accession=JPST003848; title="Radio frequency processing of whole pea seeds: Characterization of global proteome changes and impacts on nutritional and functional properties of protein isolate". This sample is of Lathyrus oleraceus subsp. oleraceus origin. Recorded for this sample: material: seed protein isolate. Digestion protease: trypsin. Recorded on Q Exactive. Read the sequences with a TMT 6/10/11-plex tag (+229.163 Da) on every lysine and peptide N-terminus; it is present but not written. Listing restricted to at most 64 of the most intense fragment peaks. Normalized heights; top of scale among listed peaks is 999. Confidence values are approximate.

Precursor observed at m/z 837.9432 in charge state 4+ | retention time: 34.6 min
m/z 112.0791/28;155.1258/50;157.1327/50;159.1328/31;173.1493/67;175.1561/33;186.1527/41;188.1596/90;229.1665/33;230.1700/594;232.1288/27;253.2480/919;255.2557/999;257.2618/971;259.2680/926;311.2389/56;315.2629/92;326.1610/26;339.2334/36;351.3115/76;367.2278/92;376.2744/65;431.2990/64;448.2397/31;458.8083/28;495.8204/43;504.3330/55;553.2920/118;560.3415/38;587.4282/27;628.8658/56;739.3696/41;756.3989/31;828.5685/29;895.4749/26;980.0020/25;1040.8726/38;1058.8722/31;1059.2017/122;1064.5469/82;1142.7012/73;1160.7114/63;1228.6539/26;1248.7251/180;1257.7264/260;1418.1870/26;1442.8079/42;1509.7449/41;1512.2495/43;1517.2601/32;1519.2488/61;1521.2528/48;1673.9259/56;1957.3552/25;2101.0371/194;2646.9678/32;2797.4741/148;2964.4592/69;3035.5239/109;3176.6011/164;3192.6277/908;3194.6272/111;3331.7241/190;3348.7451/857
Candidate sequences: {"HGEWRPSYEKQEDEEEKQK": 0.90}
Calculated monoisotopic mass: 3347.7558 Da
Mass error: -3.6 ppm
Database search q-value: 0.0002
Source protein: Convicilin (cvc, Q9M3X6)
Precursor neutral mass: 3347.744 Da
Order not shown by the fragments: G2-E3, P6-D13
Annotated peaks:
  376.2744 y1+ +K
  504.3330 y2+ +Q
  431.2990 y3++ +K
  495.8204 y4++ +E
  560.3415 y5++ +E
  1248.7251 y6+ +E
  367.2278 b1+ +H
  553.2920 b3+ +GE
  739.3696 b4+ +W
  895.4749 b5+ +R
  448.2397 b5++
  2101.0371 b13+
  339.2334 a1+
  3348.7451 prec+
  230.1700 whole tag